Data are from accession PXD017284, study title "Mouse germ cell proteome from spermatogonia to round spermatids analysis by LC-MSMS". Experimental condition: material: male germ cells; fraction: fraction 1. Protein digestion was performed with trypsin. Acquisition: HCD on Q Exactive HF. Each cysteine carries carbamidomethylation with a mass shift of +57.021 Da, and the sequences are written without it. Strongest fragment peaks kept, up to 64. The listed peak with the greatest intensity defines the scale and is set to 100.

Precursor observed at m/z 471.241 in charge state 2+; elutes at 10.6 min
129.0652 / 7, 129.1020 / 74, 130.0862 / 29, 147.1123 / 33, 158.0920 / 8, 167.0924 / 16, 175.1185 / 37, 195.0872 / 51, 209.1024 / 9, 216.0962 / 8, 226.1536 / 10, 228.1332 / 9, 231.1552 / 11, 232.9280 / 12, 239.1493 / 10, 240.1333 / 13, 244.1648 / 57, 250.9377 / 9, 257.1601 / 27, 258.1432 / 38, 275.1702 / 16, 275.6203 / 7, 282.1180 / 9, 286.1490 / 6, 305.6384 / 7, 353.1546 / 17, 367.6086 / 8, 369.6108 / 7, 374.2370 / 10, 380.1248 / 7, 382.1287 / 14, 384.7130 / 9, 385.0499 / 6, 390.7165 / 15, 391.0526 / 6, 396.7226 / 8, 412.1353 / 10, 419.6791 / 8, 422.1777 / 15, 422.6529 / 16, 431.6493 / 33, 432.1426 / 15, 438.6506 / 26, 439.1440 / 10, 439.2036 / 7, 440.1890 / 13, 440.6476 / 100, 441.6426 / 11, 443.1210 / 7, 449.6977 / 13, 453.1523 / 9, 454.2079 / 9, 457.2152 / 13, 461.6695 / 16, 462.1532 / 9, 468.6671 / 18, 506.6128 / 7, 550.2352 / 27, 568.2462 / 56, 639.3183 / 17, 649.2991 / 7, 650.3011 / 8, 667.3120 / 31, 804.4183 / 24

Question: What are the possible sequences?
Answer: HGSASQVQK
P(correct): 99%

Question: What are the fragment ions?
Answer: [(129.1020, "y1-H2O"), (568.2462, "b6"), (195.0872, "b2"), (258.1432, "y2-NH3"), (147.1123, "y1"), (667.3120, "b7"), (130.0862, "y1-NH3"), (550.2352, "b6-H2O"), (257.1601, "y2-H2O"), (804.4183, "y8"), (639.3183, "a7"), (353.1546, "b4"), (275.1702, "y2"), (167.0924, "a2"), (422.1777, "b5-H2O"), (440.1890, "b5"), (374.2370, "y3"), (282.1180, "b3"), (216.0962, "internal GSA"), (649.2991, "b7-H2O"), (275.6203, "b6-H2O++")]